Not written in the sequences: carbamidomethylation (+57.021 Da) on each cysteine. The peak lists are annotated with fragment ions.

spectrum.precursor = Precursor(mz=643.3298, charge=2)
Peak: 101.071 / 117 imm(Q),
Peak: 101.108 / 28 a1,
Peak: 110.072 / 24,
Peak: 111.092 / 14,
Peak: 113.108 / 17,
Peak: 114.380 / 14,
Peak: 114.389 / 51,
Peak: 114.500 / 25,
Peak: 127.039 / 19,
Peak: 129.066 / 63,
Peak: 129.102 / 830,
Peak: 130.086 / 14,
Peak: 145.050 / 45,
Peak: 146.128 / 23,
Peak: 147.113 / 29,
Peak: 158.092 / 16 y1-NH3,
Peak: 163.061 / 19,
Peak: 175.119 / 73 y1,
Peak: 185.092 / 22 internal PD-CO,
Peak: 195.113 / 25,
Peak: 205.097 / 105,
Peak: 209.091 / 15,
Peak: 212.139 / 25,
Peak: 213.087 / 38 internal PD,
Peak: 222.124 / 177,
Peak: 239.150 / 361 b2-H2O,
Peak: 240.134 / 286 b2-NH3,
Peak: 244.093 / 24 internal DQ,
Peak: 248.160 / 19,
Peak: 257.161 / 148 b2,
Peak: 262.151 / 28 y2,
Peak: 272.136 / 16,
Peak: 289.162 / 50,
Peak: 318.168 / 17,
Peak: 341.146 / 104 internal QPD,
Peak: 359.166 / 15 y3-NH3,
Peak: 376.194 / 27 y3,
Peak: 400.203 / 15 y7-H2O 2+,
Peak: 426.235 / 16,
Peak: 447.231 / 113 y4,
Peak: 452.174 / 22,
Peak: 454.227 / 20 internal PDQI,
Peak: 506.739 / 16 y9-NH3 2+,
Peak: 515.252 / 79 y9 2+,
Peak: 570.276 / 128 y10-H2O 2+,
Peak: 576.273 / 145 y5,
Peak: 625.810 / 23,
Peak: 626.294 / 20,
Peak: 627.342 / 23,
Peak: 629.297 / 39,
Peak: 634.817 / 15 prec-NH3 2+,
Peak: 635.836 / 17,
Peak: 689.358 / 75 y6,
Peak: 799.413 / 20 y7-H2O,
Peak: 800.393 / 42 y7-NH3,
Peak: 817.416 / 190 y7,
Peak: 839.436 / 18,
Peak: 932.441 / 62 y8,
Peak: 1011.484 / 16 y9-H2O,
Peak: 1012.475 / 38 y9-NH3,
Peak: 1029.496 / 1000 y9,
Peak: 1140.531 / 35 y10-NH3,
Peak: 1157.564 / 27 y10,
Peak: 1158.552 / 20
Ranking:
#1 KQPDQIEANSR | 99%
Formula: C52H88N18O20; Error: +2.2 ppm; Cleavages seen: 10 of 10; Observed mass: 1284.645 Da

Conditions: Taxon: Chlamydomonas reinhardtii. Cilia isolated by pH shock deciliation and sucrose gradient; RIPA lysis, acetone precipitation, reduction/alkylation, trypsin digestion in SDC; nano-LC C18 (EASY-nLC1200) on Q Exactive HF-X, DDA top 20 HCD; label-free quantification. Sample conditions: strain: 21gr (CC-1690, mt+); genotype: wild type; material: cilia. The protein sample was treated with trypsin for digestion. The method of fragmentation was HCD.